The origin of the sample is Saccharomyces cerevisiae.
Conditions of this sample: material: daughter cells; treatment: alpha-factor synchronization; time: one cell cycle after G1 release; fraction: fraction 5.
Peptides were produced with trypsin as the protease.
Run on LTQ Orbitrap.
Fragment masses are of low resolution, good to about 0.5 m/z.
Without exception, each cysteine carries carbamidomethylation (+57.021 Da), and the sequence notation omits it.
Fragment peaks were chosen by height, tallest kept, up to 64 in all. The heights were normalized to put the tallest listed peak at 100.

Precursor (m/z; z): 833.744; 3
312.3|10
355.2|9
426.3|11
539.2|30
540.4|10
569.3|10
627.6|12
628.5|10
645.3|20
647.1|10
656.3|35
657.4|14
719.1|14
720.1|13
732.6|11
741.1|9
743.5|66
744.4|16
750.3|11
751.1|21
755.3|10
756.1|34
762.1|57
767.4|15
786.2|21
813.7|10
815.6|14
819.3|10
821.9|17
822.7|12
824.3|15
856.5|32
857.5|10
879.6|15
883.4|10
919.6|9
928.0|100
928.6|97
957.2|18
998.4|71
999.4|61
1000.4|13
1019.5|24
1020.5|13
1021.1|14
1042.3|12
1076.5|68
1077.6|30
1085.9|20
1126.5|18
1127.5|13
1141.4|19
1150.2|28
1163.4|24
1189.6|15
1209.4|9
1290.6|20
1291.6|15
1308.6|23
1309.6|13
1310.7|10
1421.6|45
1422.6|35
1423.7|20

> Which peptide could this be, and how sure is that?
TDENGKPEQPITIGYISSQEHR [0.99]

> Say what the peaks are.
928.0 y(16)^2, 1076.5 y(9), 743.5 y(6), 762.1 y(20)^3, 656.3 y(5), 856.5 y(7), 1163.4 b(21)^2, 1019.5 y(8), 751.1 y(13)^2, 645.3 b(6), 1290.6 y(11), 957.2 b(18)-H2O^2, 744.4 y(6) 13C, 1189.6 y(10), 879.6 y(15)^2, 1291.6 y(11) 13C, 657.4 y(5) 13C, 312.3 y(2), 647.1 b(12)-H2O^2, 569.3 y(4), 857.5 y(7) 13C, 741.1 b(14)^2

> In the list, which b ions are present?
b6, b14 and b21.

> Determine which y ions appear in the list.
y2, y4, y5, y6, y7, y8, y9, y10, y11, y13, y15, y16 and y20.

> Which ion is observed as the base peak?
m/z 928.0 represents y(16)^2, namely the last 16 residues (PEQPITIGYISSQEHR), charge 2+.